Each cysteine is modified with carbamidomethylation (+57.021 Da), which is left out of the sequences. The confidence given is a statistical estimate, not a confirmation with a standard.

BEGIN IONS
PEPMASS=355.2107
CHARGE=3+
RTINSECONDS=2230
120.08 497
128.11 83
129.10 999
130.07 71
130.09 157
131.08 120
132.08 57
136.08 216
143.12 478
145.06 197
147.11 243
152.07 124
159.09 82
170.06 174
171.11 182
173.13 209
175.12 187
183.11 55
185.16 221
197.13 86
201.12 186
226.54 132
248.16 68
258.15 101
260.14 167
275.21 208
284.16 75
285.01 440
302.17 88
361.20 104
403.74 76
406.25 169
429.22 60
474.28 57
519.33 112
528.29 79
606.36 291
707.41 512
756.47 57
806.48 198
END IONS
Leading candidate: SGIVTSLMKK
How sure: 99%
Alternatives: none
Modifications: none; Theoretical neutral mass: 1062.6107 Da; Share of listed intensity explained: 45%; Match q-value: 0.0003; Protein: Phenylalanine--tRNA ligase alpha subunit (pheS, H9UCV2); Residues: 43-52; Order not shown by the fragments: S1-G2
Fragment assignments: 129.10 (y1-H2O), 130.09 (y1-NH3), 145.06 (b2), 147.11 (y1), 258.15 (b3), 275.21 (y2), 284.16 (int TSL-H2O), 302.17 (int TSL), 403.74 (y7 2+), 406.25 (y3), 519.33 (y4), 606.36 (y5), 707.41 (y6), 806.48 (y7)

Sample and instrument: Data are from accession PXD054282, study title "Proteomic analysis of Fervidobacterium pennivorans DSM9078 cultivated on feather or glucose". Organism of origin: Fervidobacterium pennivorans DSM 9078. The sample: strain: DSM 9078; genome: CP003260. enzyme=trypsin. Analysis was carried out on Orbitrap Exploris 480.